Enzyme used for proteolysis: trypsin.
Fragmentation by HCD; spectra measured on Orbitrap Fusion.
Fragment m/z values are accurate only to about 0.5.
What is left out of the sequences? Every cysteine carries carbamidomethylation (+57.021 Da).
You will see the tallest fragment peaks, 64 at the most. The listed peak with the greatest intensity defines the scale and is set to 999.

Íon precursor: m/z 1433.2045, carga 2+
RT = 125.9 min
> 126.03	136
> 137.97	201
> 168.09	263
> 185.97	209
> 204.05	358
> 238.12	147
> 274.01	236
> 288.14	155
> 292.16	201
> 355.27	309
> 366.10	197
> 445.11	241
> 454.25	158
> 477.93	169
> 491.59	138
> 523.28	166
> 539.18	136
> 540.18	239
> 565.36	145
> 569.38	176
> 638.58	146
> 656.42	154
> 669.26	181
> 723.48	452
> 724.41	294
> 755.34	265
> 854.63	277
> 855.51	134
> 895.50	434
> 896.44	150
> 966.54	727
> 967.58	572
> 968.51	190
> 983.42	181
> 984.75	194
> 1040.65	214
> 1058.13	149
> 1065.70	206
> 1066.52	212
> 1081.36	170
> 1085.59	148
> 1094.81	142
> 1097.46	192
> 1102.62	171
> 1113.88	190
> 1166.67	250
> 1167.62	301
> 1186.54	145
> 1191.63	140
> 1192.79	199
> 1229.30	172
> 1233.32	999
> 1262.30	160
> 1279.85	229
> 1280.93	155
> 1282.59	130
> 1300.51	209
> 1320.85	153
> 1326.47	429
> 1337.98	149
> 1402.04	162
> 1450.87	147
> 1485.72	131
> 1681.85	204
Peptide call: VDWPSAVVEGGSSGSGLLTVAGDGSYQ[Deamidated]LR 60% or VDWPSAVVEGGSSGSGLLTVAGDGSYQLR with an M+1 precursor 15% or something else 25%
Identified fragments (best match):
m/z 288.14: y2
m/z 1066.52: y10
m/z 1167.62: y11
m/z 1450.87: y14
m/z 1681.85: y17
m/z 1233.32: y26^2
m/z 1326.47: y27^2
m/z 656.42: b6
m/z 755.34: b7
m/z 854.63: b8
m/z 983.42: b9
m/z 1040.65: b10
m/z 1097.46: b11
m/z 1166.67: b12-18
m/z 855.51: b8 iso1